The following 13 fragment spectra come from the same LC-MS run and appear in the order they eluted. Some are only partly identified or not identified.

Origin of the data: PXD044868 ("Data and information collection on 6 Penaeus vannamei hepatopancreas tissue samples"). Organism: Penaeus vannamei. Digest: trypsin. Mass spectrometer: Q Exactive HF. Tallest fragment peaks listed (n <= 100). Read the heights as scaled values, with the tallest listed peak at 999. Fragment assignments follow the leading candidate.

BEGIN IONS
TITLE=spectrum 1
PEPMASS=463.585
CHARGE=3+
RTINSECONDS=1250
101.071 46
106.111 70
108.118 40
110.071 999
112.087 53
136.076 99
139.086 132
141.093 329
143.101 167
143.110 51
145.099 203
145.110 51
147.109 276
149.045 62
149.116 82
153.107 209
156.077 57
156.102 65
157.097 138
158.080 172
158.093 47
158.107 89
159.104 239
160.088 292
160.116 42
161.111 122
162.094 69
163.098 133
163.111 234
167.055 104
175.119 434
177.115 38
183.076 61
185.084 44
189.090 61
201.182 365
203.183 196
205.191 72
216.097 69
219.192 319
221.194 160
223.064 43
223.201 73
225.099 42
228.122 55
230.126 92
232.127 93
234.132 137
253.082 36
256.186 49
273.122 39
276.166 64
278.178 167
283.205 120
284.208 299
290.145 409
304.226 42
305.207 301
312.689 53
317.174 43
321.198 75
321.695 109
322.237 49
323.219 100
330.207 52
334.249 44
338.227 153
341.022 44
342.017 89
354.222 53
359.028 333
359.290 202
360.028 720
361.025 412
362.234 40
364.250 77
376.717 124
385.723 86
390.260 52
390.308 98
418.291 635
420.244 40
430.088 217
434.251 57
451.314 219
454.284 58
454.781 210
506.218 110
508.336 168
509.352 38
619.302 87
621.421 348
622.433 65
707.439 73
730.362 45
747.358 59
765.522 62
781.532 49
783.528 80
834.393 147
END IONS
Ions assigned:
mz,ion
110.071,immonium H
418.291,b1
175.119,y1
290.145,y2
278.178,b2 2+
834.393,y7
376.717,b4-H2O 2+
506.218,y4
321.695,b3 2+
390.308,a1
619.302,y5
385.723,b4 2+
747.358,y6
112.087,immonium R-NH3
312.689,b3-H2O 2+
158.093,y1-NH3
101.071,immonium Q
273.122,y2-NH3
Top candidate: [iTRAQ8plex]-IHSQITDDR, confident
Matched intensity: 26%

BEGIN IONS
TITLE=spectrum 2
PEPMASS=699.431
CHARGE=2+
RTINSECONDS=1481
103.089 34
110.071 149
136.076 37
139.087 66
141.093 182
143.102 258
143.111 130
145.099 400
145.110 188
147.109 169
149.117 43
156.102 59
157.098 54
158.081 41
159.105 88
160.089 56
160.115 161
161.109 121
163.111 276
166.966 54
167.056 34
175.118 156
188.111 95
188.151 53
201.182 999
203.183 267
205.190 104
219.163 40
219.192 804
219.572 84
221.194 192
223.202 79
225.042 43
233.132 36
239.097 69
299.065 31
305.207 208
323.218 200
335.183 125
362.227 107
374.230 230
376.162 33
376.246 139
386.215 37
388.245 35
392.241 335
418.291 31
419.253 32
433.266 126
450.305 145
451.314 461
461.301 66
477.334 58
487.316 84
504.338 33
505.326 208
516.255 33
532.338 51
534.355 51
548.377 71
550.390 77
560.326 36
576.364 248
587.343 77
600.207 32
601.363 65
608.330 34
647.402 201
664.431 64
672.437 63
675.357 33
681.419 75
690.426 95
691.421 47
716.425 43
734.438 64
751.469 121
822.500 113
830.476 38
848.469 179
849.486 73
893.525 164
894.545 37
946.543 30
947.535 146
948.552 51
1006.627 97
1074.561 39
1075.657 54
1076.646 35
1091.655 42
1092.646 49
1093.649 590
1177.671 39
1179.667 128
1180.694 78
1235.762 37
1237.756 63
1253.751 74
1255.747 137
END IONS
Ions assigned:
mz,ion
451.314,y1
392.241,b1
576.364,b3
505.326,b2
647.402,b4
848.469,b6
893.525,y6
947.535,b7
751.469,y4
822.500,y5
1006.627,y7
690.426,precursor-H2O 2+
487.316,b2-H2O
550.390,y2
548.377,a3
664.431,y3
734.438,b5
477.334,a2
716.425,b5-H2O
830.476,b6-H2O
Top candidate: [iTRAQ8plex]-SIAASNVK[iTRAQ8plex], confident
Matched intensity: 23%

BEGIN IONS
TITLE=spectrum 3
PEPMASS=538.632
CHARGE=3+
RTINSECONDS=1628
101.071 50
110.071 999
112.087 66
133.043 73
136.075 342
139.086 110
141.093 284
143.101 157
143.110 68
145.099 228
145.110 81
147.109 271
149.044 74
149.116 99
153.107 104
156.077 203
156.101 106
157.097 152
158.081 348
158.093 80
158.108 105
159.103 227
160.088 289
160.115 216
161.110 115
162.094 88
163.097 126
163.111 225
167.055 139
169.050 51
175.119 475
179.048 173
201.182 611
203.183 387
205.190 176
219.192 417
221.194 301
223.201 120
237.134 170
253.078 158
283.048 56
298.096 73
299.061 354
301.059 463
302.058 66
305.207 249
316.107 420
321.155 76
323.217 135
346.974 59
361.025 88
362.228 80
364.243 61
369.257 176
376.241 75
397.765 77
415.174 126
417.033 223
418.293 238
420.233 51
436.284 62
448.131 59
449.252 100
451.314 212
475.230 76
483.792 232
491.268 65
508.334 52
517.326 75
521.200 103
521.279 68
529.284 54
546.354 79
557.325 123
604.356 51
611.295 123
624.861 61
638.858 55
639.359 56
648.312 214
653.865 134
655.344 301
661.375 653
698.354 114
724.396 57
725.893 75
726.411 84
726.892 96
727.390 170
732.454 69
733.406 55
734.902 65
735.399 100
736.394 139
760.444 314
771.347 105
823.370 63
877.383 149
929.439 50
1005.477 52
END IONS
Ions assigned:
mz,ion
175.119,y1
136.075,immonium Y
483.792,b4 2+
648.312,y4
369.257,b1 2+
877.383,y7
557.325,b5 2+
158.093,y1-NH3
397.765,b2 2+
321.155,y2-NH3
112.087,immonium R-NH3
639.359,b6 2+ M+1
638.858,b6 2+
Top candidate: [iTRAQ8plex]-K[iTRAQ8plex]GGDFYYR, leaning

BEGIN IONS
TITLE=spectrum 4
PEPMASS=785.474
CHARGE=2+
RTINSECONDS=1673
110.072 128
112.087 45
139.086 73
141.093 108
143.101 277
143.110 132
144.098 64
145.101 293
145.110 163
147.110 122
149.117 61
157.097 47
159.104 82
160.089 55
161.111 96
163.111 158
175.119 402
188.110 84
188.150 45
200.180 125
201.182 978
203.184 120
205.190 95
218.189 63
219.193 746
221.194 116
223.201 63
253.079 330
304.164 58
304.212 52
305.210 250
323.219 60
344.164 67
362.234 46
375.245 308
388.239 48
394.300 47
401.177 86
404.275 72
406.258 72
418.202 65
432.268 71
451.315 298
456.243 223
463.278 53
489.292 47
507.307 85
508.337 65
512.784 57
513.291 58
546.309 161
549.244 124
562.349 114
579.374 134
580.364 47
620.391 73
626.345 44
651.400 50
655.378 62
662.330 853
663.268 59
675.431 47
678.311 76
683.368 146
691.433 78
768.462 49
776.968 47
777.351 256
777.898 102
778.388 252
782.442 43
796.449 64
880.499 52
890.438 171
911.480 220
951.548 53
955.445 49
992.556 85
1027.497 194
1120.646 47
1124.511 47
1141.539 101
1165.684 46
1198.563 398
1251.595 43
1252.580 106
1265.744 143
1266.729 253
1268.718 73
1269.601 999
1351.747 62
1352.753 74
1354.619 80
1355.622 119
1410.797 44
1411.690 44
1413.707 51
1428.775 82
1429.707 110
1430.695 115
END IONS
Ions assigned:
mz,ion
451.315,y1
562.349,b2
651.400,y3
580.364,y2
675.431,b3
776.968,precursor-NH3 2+
782.442,y4
Top candidate: K[iTRAQ8plex]EIIMAEK[iTRAQ8plex], leaning / [iTRAQ8plex]-KEIIMAEK[iTRAQ8plex], doubtful
Too few site-determining ions to place the modification firmly.

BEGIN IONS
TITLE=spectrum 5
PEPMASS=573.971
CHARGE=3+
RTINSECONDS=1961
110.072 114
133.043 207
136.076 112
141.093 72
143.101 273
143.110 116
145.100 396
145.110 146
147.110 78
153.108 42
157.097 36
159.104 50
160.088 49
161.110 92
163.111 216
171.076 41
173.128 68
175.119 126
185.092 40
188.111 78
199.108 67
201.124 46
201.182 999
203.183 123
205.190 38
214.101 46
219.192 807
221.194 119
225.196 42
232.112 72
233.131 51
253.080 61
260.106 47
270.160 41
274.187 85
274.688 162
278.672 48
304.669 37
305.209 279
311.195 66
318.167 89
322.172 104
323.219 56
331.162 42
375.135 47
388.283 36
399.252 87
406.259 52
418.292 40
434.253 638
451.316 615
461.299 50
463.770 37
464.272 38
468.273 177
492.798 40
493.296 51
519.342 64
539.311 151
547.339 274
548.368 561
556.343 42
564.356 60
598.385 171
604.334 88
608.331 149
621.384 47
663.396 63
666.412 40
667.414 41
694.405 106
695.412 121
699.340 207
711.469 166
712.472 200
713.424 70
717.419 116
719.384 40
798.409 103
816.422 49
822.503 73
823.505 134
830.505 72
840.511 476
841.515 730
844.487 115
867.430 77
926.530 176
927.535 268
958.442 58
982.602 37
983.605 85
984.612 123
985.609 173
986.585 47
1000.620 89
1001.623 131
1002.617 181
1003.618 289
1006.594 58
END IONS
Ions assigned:
mz,ion
451.316,y1
548.368,y2
305.209,tag ion
133.043,immonium C(cam)
699.340,b3
468.273,b1
274.688,y2 2+
539.311,b2
136.076,immonium Y
798.409,b4
663.396,y3
958.442,b5
Top candidate: [iTRAQ8plex]-YAC[Carbamidomethyl]VC[Carbamidomethyl]VDPK[iTRAQ8plex], confident
Matched intensity: 19%

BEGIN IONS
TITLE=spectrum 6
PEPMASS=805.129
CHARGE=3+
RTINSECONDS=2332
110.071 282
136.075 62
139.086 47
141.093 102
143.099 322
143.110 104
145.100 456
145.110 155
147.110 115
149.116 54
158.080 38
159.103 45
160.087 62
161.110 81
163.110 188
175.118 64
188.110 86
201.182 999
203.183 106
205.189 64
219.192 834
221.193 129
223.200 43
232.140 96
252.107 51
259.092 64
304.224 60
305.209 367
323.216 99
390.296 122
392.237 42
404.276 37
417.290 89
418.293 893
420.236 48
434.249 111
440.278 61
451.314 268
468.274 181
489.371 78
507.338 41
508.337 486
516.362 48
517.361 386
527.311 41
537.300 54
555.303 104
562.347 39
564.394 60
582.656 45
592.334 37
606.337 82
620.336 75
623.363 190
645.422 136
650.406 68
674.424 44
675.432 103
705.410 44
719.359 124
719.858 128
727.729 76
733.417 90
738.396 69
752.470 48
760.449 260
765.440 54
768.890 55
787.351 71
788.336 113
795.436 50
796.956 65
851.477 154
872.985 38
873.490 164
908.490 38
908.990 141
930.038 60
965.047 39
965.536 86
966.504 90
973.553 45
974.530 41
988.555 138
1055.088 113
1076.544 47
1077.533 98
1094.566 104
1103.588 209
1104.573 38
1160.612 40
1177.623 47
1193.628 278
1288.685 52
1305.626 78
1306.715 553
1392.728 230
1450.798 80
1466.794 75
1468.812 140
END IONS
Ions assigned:
mz,ion
305.209,tag ion
451.314,y1
468.274,b1
434.249,y5 2+
555.303,b2
650.406,y6 2+
136.075,immonium Y
440.278,a1
930.038,y11 2+
564.394,y2
537.300,b2-H2O
765.440,b4
752.470,y4
973.553,y12 2+
527.311,a2
965.047,y12-NH3 2+
872.985,y10-NH3 2+
Top candidate: [iTRAQ8plex]-YSPLFSDK[iTRAQ8plex]DSTLK[iTRAQ8plex], fairly confident
Matched intensity: 12%

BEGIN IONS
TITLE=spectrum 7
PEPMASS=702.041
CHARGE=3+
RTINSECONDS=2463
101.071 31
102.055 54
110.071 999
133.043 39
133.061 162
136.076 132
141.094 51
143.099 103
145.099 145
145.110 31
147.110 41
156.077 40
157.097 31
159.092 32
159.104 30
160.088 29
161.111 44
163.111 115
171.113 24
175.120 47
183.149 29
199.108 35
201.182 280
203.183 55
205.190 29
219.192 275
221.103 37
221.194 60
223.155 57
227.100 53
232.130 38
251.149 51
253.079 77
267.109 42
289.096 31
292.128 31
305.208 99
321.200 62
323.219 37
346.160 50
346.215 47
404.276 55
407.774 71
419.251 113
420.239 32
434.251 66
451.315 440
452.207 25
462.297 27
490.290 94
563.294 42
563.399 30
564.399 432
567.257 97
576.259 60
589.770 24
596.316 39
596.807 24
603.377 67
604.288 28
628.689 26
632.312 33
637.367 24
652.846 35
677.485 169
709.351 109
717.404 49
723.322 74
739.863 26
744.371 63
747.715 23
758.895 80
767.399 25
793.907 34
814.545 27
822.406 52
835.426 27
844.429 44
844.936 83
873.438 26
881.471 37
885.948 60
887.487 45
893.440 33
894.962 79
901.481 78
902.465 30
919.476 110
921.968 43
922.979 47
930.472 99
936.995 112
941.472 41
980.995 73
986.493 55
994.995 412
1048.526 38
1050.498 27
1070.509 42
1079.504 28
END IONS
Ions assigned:
mz,ion
133.061,y1
936.995,b15 2+
844.936,b13 2+
901.481,b14 2+
723.322,b3
434.251,b1
102.055,immonium E
822.406,b4
563.294,b2
133.043,immonium C(cam)
232.130,y2
893.440,b5
1079.504,b7
739.863,b11 2+
Top candidate: [iTRAQ8plex]-EEC[Carbamidomethyl]VAADGVSRPLLAVN, fairly confident
Matched intensity: 11%

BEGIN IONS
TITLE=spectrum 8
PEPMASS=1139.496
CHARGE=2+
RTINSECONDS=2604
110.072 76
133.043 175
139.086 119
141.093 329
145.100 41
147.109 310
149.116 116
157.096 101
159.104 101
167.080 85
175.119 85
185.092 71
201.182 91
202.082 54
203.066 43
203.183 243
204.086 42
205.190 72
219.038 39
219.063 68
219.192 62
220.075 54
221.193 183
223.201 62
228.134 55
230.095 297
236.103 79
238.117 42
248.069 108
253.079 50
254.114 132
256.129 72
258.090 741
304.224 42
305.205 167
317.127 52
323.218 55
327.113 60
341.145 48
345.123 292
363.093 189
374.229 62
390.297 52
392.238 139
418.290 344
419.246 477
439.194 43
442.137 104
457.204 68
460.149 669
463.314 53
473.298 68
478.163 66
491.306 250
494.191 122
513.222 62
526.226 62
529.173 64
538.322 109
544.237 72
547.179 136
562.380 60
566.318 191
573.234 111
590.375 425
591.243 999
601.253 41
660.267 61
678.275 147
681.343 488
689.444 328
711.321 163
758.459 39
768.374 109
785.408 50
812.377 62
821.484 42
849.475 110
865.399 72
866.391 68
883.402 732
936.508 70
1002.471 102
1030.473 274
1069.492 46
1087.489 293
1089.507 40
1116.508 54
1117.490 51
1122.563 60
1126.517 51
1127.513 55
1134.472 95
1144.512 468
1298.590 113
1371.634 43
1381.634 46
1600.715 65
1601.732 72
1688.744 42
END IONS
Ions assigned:
mz,ion
591.243,y5
883.402,b5
460.149,internal PC[Carbamidomethyl]SD
681.343,b3
419.246,b1
1144.512,b8
1087.489,b7
345.123,internal SPC[Carbamidomethyl]
1030.473,b6
566.318,b2
363.093,internal C[Carbamidomethyl]SD
133.043,immonium C(cam)
678.275,y6
494.191,y4
1298.590,b10
573.234,y5-H2O
768.374,b4
538.322,a2
1002.471,a6
1134.472,y11
256.129,internal PGT
544.237,internal PGTSNS
865.399,b5-H2O
457.204,internal PGTSN
866.391,b5-NH3
1600.715,b13
660.267,y6-H2O
327.113,internal SPC[Carbamidomethyl]-H2O
1127.513,b8-NH3
1126.517,b8-H2O
1069.492,b7-H2O
1381.634,b11-H2O
238.117,internal PGT-H2O
Top candidate: [iTRAQ8plex]-NFDSDFGGPGTSNSPC[Carbamidomethyl]SDI, confident
Matched intensity: 48%

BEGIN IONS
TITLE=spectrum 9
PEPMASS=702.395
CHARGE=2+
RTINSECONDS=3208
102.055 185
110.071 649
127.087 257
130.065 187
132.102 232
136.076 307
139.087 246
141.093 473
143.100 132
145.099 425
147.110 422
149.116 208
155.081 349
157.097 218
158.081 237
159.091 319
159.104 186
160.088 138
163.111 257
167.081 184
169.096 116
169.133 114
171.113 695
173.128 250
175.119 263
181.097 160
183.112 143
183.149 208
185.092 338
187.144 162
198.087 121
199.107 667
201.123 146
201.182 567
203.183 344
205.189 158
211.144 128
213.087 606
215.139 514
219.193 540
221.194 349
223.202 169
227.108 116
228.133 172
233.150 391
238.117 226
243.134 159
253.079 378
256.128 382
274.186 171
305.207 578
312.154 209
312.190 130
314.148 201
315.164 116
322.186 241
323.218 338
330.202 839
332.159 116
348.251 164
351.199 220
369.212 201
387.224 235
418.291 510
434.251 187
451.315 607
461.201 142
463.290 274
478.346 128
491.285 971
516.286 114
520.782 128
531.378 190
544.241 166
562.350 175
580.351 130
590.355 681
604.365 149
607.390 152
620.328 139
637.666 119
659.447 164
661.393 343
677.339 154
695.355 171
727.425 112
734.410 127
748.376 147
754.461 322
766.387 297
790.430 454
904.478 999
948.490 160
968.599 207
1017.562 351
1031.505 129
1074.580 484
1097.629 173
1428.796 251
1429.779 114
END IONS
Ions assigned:
mz,ion
904.478,b5
491.285,b1
330.202,y3
590.355,b2
215.139,y2-H2O
1074.580,b7
790.430,b4
233.150,y2
256.128,internal GPT
1017.562,b6
661.393,b3
159.091,immonium W
463.290,a1
387.224,y4
132.102,y1
238.117,internal GPT-H2O
369.212,y4-H2O
102.055,immonium E
312.190,y3-H2O
Top candidate: [iTRAQ8plex]-WVAENLGPTL, confident
Matched intensity: 29%

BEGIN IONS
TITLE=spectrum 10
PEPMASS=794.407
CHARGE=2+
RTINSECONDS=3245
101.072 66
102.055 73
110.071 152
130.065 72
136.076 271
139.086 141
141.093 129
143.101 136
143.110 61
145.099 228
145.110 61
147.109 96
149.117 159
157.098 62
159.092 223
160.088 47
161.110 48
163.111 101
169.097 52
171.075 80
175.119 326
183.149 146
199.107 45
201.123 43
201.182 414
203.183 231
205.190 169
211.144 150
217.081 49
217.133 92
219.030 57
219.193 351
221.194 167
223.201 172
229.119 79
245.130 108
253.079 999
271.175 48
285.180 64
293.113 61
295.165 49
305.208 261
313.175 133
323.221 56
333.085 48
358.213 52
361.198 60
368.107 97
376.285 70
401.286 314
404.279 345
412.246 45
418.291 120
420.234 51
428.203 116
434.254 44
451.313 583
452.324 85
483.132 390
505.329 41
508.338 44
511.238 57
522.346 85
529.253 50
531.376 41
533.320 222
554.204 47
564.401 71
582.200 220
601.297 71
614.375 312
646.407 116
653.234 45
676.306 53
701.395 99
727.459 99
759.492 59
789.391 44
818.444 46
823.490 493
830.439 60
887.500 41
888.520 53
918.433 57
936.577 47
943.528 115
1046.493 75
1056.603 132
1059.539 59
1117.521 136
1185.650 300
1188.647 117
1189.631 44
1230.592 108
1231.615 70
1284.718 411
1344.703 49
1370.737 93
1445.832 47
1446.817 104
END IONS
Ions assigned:
mz,ion
175.119,y1
159.092,immonium W
1117.521,y9
245.130,b2
217.133,a2
1046.493,y8
102.055,immonium E
101.072,immonium Q
361.198,y2
918.433,y7
676.306,y5
358.213,b3
789.391,y6
Top candidate: FPILAQEIGEEWR, fairly confident
Matched intensity: 10%

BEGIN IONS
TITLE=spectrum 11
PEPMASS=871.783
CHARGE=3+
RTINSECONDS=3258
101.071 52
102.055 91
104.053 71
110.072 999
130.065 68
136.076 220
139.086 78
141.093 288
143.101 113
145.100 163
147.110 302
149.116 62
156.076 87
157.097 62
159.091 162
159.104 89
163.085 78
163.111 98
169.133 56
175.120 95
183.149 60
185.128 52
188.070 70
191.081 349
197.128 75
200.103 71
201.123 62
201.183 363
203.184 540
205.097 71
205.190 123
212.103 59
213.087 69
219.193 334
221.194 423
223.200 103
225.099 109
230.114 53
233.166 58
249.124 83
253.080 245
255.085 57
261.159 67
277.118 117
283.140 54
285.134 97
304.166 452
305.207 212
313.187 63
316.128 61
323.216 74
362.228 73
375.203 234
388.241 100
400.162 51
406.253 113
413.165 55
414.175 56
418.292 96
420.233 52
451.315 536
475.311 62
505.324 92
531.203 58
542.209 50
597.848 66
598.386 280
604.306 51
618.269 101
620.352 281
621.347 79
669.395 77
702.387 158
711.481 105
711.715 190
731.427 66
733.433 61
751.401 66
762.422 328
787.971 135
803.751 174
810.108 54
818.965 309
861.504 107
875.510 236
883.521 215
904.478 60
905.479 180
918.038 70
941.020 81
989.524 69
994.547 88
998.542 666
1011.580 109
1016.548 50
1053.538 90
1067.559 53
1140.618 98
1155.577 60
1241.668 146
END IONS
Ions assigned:
mz,ion
110.072,immonium H
998.542,b13 2+
762.422,b9 2+
818.965,b10 2+
620.352,b3
875.510,b11 2+
905.479,b6
159.091,immonium W
406.253,b1
618.269,y4
1140.618,b15 2+
505.324,b2
102.055,immonium E
941.020,b12 2+
669.395,b7 2+
104.053,immonium M
205.097,y1
989.524,b13-H2O 2+
733.433,b4
316.128,y2-H2O
414.175,internal HFE
400.162,internal DHF
Top candidate: [iTRAQ8plex]-TVDLGDK[iTRAQ8plex]GEIIMDHFEW, confident
Matched intensity: 29%

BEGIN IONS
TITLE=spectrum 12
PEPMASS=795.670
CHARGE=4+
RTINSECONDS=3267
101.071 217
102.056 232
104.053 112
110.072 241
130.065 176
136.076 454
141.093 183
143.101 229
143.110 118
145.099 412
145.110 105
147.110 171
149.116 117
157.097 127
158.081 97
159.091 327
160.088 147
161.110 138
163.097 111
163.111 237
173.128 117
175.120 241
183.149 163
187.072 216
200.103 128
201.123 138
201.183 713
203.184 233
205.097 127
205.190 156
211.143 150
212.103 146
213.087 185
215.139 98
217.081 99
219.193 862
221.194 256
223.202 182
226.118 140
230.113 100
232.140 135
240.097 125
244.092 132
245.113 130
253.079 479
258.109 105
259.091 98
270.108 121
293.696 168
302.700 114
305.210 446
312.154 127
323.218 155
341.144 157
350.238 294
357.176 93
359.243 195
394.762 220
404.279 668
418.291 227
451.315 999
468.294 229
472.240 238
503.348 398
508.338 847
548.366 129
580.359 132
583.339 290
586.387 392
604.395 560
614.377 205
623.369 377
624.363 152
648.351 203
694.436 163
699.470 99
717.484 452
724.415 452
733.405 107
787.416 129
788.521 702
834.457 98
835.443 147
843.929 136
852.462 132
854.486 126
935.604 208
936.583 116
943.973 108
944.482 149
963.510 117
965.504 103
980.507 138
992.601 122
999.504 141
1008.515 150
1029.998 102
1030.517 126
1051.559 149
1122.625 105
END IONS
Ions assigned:
mz,ion
451.315,y1
508.338,y2
788.521,b5
404.279,b1
604.395,b3
717.484,b4
724.415,y4
305.210,tag ion
503.348,b2
586.387,b3-H2O
623.369,y3
102.056,immonium E
101.071,immonium Q
935.604,b6
944.482,y14 2+ M+1
1051.559,y7
835.443,y5-NH3
852.462,y5
992.601,b7
963.510,y6-NH3
943.973,y14 2+
1029.998,y16 2+
699.470,b4-H2O
834.457,y5-H2O
Top candidate: [iTRAQ8plex]-VVTIAFGETADQQLESIAQQTDGK[iTRAQ8plex] with a sodium ion in place of a proton (+21.982 Da) (unlocalised), fairly confident

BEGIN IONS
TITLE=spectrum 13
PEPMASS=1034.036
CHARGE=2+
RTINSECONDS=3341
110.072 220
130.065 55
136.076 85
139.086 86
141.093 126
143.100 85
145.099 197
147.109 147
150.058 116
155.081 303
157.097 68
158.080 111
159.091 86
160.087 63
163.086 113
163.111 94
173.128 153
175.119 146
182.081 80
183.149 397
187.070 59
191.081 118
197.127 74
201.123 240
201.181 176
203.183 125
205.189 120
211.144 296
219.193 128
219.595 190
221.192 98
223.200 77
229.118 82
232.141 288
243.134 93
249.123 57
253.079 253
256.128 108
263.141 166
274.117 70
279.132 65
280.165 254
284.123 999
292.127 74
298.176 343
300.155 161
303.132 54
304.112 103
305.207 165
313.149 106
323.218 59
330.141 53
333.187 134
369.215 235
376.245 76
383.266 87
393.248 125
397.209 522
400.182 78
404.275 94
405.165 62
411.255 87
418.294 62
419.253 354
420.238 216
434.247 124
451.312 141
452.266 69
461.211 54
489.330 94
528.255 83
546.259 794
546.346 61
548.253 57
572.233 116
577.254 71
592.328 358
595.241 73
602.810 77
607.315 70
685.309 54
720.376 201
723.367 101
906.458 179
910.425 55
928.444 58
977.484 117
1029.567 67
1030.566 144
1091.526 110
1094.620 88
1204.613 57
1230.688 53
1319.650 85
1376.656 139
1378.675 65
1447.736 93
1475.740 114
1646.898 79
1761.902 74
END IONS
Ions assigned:
mz,ion
592.328,b3
720.376,b4
906.458,b5
305.207,tag ion
1376.656,b10
434.247,b1
977.484,b6
1475.740,b11
1091.526,b7
1447.736,a11
159.091,immonium W
1319.650,b9
136.076,immonium Y
182.081,y1
1204.613,b8
Top candidate: [iTRAQ8plex]-ETGQWANLDGVPISLY, fairly confident
Matched intensity: 14%